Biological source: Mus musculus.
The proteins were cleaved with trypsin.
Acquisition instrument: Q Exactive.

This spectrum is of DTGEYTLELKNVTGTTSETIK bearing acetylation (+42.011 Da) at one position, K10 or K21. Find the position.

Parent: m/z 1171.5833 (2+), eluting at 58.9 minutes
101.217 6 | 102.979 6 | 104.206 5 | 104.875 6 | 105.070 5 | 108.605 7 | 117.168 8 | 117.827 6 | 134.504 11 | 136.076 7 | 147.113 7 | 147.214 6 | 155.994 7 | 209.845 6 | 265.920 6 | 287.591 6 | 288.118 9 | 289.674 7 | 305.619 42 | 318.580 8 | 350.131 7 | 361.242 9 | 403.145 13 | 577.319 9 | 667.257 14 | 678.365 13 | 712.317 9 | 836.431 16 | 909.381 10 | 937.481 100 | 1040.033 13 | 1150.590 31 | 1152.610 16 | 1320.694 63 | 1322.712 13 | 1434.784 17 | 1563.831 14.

The modification sits at K10, so the peptide is DTGEYTLELK[Acetyl]NVTGTTSETIK. The evidence from y8 at 836.431, y9 at 937.481 and y11 at 1150.590 fits K10 and not K21.

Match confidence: secure, 99%
Annotated peaks:
immonium Y 136.08
y1 147.11
int TGE 288.12
int GEY 350.13
y3 361.24
b4 403.15
y5 577.32
b6 667.26
y6 678.37
y8 836.43
b8 909.38
y9 937.48
y11 1150.59
y12 1320.69